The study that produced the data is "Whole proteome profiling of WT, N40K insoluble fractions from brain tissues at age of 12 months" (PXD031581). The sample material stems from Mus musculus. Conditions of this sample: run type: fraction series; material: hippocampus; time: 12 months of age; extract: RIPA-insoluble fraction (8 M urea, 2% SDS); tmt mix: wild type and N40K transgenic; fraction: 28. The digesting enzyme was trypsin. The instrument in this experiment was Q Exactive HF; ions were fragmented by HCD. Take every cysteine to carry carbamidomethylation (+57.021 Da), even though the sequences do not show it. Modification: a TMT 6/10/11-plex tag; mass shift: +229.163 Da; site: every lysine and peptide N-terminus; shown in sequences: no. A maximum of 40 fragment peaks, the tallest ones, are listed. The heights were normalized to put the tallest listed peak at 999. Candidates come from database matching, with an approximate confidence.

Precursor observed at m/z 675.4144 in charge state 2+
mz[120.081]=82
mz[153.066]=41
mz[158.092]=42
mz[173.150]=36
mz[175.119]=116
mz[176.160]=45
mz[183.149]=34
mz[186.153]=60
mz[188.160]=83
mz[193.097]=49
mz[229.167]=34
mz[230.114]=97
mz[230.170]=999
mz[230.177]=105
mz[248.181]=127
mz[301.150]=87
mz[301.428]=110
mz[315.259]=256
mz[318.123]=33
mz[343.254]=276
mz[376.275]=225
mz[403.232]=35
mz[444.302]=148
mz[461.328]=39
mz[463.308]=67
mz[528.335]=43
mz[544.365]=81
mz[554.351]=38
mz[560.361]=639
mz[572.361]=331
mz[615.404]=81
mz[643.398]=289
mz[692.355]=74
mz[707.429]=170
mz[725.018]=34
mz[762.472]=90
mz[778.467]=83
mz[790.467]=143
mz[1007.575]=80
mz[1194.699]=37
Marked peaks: 376.28 is y1+, 463.31 is y2+, 560.36 is y3+, 707.43 is y4+, 778.47 is y5+, 1007.58 is y7+, 343.25 is b1+, 444.30 is b2+, 572.36 is b3+, 643.40 is b4+, 790.47 is b5+, 554.35 is b3-H2O+, 315.26 is a1+, 544.37 is a3+, 615.40 is a4+, 762.47 is a5+, 230.11 is internal TQ, 301.15 is internal TQA, 120.08 is immonium F, 230.17 is tag ion
Assignment: ITQAFPSK - 0.99
PTMs: only the fixed ones | Chemical formula: C57[13C]8H106N12[15N]2O16 | Calculated monoisotopic mass: 1348.8120 Da | Bonds covered: 7 of 7 | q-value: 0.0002 | Protein's organism: Mus musculus | Measured neutral mass: 1348.814 Da | Residues whose order the peaks leave open: none